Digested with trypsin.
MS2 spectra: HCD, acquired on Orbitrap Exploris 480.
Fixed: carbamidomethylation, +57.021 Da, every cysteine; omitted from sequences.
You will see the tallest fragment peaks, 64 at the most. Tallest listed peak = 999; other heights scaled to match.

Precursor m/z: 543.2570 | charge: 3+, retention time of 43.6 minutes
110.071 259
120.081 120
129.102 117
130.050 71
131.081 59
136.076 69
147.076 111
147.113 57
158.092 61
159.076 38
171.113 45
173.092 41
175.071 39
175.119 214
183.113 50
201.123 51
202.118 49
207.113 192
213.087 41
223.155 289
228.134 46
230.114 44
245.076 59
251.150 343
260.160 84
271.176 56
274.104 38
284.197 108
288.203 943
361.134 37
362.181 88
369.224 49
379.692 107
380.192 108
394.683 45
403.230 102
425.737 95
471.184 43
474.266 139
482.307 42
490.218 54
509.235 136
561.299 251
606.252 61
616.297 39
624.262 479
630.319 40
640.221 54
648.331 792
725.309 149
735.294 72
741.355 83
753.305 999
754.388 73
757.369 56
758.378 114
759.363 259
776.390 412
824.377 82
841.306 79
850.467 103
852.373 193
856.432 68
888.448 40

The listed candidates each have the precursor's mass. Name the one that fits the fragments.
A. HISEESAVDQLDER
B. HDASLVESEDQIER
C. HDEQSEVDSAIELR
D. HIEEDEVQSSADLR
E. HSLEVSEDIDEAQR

D, that is, HIEEDEVQSSADLR. Count of matched b and y ions: 2 for A, 2 for B, 3 for C, 14 for D and 1 for E.

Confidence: very high
Matched peaks: 175.12 = y1+, 288.20 = y2+, 403.23 = y3+, 202.12 = y3++, 474.27 = y4+, 561.30 = y5+, 648.33 = y6+, 776.39 = y7+, 251.15 = b2+, 380.19 = b3+, 509.24 = b4+, 624.26 = b5+, 753.31 = b6+, 852.37 = b7+, 158.09 = y1-NH3+, 271.18 = y2-NH3+, 630.32 = y6-H2O+, 758.38 = y7-H2O+, 759.36 = y7-NH3+, 379.69 = y7-H2O++, 362.18 = b3-H2O+, 606.25 = b5-H2O+, 735.29 = b6-H2O+, 223.16 = a2+, 725.31 = a6+, 824.38 = a7+, 131.08 = internal SA-CO, 147.08 = internal SS-CO, 159.08 = internal SA, 175.07 = internal SS, 228.13 = internal VQ, 245.08 = internal ED, 274.10 = internal SAD, 361.13 = internal SSAD, 110.07 = Imm-H